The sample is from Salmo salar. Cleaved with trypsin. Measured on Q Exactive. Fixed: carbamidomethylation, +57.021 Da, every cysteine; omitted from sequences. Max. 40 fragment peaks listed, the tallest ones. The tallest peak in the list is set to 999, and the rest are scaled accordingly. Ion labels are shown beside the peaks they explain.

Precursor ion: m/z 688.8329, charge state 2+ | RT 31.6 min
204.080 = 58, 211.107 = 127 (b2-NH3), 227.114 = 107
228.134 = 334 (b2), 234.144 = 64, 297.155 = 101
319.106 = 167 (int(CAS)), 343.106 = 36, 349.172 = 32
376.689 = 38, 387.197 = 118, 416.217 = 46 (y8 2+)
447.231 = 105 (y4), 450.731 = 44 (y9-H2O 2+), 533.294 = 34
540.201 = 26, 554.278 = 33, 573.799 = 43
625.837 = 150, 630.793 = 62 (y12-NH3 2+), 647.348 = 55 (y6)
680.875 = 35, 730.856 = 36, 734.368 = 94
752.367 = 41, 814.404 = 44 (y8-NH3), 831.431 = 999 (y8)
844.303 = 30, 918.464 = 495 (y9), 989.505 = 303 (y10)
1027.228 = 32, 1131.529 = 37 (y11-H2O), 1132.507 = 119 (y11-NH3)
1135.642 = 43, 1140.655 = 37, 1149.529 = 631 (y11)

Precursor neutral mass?
1375.651 Da, obtained as 2 × (m/z − 1.00728).

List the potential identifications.
VQCASPSSITNGR 0.99

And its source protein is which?
complement subcomponent C1r (c1r, A0ABM3DC40), residues 308 to 320; number of other genes with the same peptide: 1.

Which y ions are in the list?
y4, y6, y8, y9, y10 and y11.

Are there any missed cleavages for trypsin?
No.

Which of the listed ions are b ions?
b2.